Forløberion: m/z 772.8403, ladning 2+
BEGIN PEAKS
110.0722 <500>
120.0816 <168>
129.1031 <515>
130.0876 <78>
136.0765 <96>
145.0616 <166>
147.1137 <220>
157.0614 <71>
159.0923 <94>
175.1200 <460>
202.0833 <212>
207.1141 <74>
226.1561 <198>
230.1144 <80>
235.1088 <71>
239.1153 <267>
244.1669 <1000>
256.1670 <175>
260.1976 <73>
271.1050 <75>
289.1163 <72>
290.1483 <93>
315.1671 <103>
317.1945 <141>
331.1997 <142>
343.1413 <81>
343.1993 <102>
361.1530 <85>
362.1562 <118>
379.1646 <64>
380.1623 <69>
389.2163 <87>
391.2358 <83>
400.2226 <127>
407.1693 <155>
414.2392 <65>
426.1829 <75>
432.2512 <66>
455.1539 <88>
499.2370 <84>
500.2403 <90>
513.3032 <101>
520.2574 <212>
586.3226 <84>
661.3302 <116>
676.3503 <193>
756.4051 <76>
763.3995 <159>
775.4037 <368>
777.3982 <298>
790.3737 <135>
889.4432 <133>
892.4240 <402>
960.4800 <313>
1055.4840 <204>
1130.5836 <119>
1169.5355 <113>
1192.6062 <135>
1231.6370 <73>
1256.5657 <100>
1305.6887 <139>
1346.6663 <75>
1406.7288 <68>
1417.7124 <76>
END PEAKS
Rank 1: SGGSSNYDTGVMVDR (99%)
Theoretical neutral mass: 1543.6573 Da
Mass error: +5.7 ppm
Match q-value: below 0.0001
Order not shown by the fragments: S1-G2, G10-V11
Interpreted peaks: y1 (175.1200) | y2 (290.1483) | y3 (389.2163) | y4 (520.2574) | y6 (676.3503) | y7 (777.3982) | y8 (892.4240) | y9 (1055.4840) | y10 (1169.5355) | y11 (1256.5657) | b2 (145.0616) | b3 (202.0833) | b4 (289.1163) | b4-H2O (271.1050) | Y immonium (136.0765)

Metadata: The specimen is from Candida albicans. The sample: material: isolated mitochondria; extract: FASP trypsin digest. The digesting enzyme was trypsin. Instrument: LTQ Orbitrap Elite, HCD.